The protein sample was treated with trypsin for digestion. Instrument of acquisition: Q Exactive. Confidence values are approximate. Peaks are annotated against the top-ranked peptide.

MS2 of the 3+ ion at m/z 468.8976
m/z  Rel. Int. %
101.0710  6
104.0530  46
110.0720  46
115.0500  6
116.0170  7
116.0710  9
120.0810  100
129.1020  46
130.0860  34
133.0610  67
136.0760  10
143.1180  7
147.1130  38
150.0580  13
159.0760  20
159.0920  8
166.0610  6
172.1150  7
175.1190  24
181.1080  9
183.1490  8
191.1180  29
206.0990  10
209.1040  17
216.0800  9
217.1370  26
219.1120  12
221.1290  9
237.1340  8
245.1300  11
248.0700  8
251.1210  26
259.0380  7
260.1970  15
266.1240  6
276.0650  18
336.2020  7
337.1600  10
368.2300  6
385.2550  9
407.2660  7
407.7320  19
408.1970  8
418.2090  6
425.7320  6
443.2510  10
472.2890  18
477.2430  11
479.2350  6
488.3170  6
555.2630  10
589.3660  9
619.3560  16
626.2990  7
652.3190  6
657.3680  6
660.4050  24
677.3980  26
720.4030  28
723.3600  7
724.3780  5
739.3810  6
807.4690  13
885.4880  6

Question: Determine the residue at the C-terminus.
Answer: Lysine (K).

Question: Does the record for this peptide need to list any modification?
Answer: Yes, it is modified: carbamidomethylation on C2.

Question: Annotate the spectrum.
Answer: 104.05 imm(M); 110.07 imm(H); 120.08 imm(F); 129.10 y1-H2O; 130.09 y1-NH3; 147.11 y1; 248.07 a2; 260.20 y2; 266.12 internal-AHG; 276.07 b2; 337.16 internal-AHGA; 407.27 y3; 407.73 y8++; 443.25 y9++; 677.40 y7; 885.49 y9

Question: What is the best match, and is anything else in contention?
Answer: DC[Carbamidomethyl]MIAHGAAAFLK
Confidence in the match: firm

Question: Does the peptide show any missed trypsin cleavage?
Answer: The peptide contains none.

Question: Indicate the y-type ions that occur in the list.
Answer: y1, y2, y3, y7, y8 and y9.